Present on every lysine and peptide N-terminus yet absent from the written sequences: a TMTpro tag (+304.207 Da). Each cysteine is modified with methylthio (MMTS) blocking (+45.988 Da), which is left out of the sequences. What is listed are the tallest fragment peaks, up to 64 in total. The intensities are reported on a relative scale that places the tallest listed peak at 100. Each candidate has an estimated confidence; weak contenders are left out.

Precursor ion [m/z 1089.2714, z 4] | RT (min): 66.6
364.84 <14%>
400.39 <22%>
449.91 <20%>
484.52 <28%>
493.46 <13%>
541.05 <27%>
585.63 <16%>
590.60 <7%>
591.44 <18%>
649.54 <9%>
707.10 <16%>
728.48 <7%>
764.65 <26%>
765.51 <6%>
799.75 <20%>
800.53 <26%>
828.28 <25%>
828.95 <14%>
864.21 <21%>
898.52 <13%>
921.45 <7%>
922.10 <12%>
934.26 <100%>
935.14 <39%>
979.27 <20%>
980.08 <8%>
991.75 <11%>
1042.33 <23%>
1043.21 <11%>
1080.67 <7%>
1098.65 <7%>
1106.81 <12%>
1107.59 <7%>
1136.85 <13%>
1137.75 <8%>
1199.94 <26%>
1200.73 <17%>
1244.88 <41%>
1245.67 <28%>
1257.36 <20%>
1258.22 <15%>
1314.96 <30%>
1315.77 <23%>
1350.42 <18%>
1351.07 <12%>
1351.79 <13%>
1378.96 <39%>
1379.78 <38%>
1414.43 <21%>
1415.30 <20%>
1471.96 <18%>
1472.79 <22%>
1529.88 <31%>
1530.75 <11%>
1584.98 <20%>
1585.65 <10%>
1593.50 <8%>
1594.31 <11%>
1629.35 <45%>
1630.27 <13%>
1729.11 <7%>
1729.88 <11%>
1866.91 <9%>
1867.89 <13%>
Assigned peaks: b5^2 (364.84), b6^2 (400.39), b7^2 (449.91), b8^2 (493.46), y6^2 or b9-H2O^2 (541.05), b10^2 (585.63), y7^2 (590.60), b4 (591.44), b11^2 (649.54), b12^2 (707.10), b5 (728.48), b13^2 (764.65), y11^2 or b15^2 (828.28), b16^2 (864.21), b7 (898.52), b17^2 (921.45), y13^2 (934.26), b18^2 (979.27), y14^2 (991.75), y15^2 (1042.33), b9 (1098.65), y16^2 (1106.81), b20^2 (1136.85), y17^2 (1199.94), b22^2 (1244.88), y18^2 (1257.36), y19^2 (1314.96), b24^2 (1351.07), y21^2 (1378.96), y22^2 (1414.43), y23^2 (1471.96), y25^2 (1593.50), y28^2 (1729.11), y13 (1866.91)
Sequences that fit:
1. ASAGHAVSIAQDDAGADDWETDPDFVNDVSEKEQR | 0.99
Molecular formula: C172[13C]14H283N47[15N]4O69; Calculated monoisotopic mass: 4353.0555 Da; Precursor error: +0.2 ppm; Share of listed intensity explained: 56%; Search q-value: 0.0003; From protein: Src substrate cortactin (CTTN, Q14247); Measured neutral mass: 4353.056 Da; Order not shown by the fragments: A1-G4, G15-A16, P23-D24, F25-D28, V29-R35

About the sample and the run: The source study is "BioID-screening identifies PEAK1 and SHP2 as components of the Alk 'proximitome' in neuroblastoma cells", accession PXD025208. Organism of origin: Homo sapiens. The sample: strain: neuroblastoma cell line expressing inducible ALK-BirA*; material: cells; extract: streptavidin pull-down of biotinylated proteins. The peptides come from proteins digested with trypsin. The peptide ions were fragmented by CID; the mass spectrometer was Orbitrap Fusion Lumos. Expect fragment mass errors of up to 0.5 m/z.